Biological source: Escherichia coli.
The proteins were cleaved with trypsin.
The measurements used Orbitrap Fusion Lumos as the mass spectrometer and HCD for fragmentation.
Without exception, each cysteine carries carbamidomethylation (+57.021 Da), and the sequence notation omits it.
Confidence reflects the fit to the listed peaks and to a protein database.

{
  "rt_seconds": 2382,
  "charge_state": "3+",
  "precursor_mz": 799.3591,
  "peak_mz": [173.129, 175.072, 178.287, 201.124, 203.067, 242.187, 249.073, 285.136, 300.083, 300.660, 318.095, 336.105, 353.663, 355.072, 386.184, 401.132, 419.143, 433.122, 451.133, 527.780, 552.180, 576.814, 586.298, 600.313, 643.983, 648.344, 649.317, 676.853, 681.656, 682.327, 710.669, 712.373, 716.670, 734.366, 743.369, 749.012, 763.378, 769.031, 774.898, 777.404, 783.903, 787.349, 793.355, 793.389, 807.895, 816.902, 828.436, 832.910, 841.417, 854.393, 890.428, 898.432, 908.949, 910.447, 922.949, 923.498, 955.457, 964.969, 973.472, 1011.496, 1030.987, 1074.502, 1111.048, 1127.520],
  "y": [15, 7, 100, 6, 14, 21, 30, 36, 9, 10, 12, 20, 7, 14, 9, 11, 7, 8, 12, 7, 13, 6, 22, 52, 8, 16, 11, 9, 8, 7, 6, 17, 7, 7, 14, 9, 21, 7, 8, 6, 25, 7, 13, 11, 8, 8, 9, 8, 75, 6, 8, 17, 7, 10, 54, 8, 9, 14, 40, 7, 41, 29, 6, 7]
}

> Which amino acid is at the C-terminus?
It is aspartate (D).

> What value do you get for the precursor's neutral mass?
2395.055 Da. Working: subtract the proton mass 1.00728 from the m/z, then multiply by 3.

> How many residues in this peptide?
A total of 22 residues.

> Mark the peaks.
- 249.07: y2+
- 336.11: y3+
- 451.13: y4+
- 552.18: y5+
- 285.14: b2+
- 386.18: b3+
- 586.30: b5+
- 828.44: b8+
- 576.81: b11++
- 648.34: b12++
- 676.85: b13++
- 712.37: b14++
- 783.90: b15++
- 841.42: b16++
- 922.95: b17++
- 973.47: b18++
- 1030.99: b19++
- 1074.50: b20++
- 318.10: y3-H2O+
- 433.12: y4-H2O+
- 774.90: b15-H2O++
- 832.91: b16-NH3++
- 793.36: precursor-H2O+++
- 173.13: internal LS-CO
- 175.07: internal DS-CO
- 201.12: internal LS
- 203.07: internal DS
- 419.14: internal TDSD

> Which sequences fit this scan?
FHTLSGGKPQVE(me)GAE(me)DYTDSDD (85%)